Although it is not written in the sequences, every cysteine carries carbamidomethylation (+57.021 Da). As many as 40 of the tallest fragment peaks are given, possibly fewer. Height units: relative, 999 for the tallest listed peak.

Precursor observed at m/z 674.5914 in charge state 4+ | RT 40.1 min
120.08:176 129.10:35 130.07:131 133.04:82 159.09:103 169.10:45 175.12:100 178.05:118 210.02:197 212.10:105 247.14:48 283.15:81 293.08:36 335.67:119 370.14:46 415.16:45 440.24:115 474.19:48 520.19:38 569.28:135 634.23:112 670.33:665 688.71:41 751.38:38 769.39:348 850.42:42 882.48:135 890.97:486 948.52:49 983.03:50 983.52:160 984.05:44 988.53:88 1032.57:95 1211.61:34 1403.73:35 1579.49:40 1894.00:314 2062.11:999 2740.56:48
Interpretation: NPDFCPAINLDRLWTLVTEQHR (0.99)
Chemical formula: C119H183N35O35S
Calculated monoisotopic mass: 2694.3337 Da
Intensity explained: 78%
From protein: 60S ribosomal protein L27a, putative (ACA1_376690, L8HGC7)
Position in protein: 98-119
Organism: Acanthamoeba castellanii
Peaks accounted for:
- 120.08: Imm-F
- 133.04: Imm-C(cam)
- 159.09: Imm-W
- 169.10: internal PA
- 175.12: y1
- 212.10: b2
- 335.67: y5++
- 440.24: y3
- 474.19: b4
- 520.19: internal PDFC
- 569.28: y4
- 634.23: b5
- 670.33: y5
- 751.38: y6-H2O
- 769.39: y6
- 882.48: y7
- 890.97: y14++
- 983.03: y16++
- 983.52: y8
- 1894.00: y15
- 2062.11: y17

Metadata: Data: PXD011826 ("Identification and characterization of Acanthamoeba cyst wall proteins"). Sample species: Acanthamoeba castellanii str. Neff. Proteomic identification of cyst wall proteins of Acanthamoeba castellanii from purified mature cyst walls. Biological replicates were digested in solution or in gel with trypsin or chymotrypsin and analysed by LC-MS/MS to identify lectin families. The protein sample was treated with trypsin for digestion.